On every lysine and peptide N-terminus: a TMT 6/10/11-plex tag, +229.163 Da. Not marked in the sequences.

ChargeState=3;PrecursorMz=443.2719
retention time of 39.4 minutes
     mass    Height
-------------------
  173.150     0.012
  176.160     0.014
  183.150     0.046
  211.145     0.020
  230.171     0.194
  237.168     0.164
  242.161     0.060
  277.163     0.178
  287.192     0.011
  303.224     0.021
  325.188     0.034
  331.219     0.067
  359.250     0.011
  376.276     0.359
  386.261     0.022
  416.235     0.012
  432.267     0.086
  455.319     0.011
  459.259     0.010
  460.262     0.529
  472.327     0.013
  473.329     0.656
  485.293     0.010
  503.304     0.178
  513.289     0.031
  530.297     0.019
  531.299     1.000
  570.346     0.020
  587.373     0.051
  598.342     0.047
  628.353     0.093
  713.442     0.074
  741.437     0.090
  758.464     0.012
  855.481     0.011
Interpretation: TAELPNPK
Posterior probability: 70%
Lower-ranked matches: something else (confidence 30%)
Measured neutral mass: 1326.794 Da
Interpreted peaks: int(LP-28) = 183.15 | int(LP) = 211.15 | cleaved tag = 230.17 | y2^2+ = 237.17 | a1 = 303.22 | int(LPN) = 325.19 | b1 = 331.22 | y1-17 = 359.25 | y1 = 376.28 | y2-18 = 455.32 | y2 = 473.33 | a3 = 503.30 | b3-18 = 513.29 | b3 = 531.30 | y3-17 = 570.35 | y3 = 587.37 | a5 = 713.44 | b5 = 741.44 | b6 = 855.48

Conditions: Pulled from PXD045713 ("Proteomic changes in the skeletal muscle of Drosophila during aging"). The sample was sourced from Drosophila melanogaster. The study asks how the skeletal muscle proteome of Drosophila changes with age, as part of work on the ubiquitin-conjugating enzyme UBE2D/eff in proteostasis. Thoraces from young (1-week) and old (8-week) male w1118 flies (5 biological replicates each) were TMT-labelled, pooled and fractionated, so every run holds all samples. Recorded for this sample: run type: fraction series; strain: w1118; material: thorax (skeletal muscle), male; mixed conditions: age 1 week and 8 weeks; fraction: 15. Cleavage enzyme: trypsin. Data were collected with HCD fragmentation on Orbitrap Fusion.